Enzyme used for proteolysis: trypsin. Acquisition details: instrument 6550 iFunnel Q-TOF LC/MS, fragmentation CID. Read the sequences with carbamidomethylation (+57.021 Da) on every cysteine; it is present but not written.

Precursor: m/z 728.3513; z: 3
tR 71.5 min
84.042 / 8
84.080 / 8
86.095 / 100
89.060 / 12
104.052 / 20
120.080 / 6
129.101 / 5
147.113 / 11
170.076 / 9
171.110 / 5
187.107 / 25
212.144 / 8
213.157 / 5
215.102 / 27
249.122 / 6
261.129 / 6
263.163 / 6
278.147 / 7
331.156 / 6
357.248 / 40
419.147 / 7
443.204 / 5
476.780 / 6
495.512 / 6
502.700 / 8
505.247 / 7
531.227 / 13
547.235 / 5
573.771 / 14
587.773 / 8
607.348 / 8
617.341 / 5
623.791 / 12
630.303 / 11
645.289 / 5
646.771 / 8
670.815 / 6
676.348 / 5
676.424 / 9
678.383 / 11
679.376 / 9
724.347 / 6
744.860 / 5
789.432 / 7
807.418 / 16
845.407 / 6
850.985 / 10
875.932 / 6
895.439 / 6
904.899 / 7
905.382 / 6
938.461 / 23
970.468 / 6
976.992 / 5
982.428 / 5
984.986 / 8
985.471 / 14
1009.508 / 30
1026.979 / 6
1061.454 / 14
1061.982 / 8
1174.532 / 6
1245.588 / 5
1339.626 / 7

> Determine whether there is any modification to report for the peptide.
Yes, the following: deamidation on N4.

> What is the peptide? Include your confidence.
DVSN[Deamidated]KEGLCGIAMEASYPIK (good)

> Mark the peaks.
immonium K-NH3 84.080 | immonium L/I 86.095 | immonium M 104.052 | y1-H2O 129.101 | y1 147.113 | a2 187.107 | b2 215.102 | y3 357.248 | y9++ 505.247 | b10++ 531.227 | b11++ 587.773 | y5 607.348 | y6 678.383 | y7 807.418 | b17-H2O++ 904.899 | b17-NH3++ 905.382 | y8 938.461 | y18++ 984.986 | y9 1009.508 | b10 1061.454 | b11 1174.532 | b12 1245.588 | y12 1339.626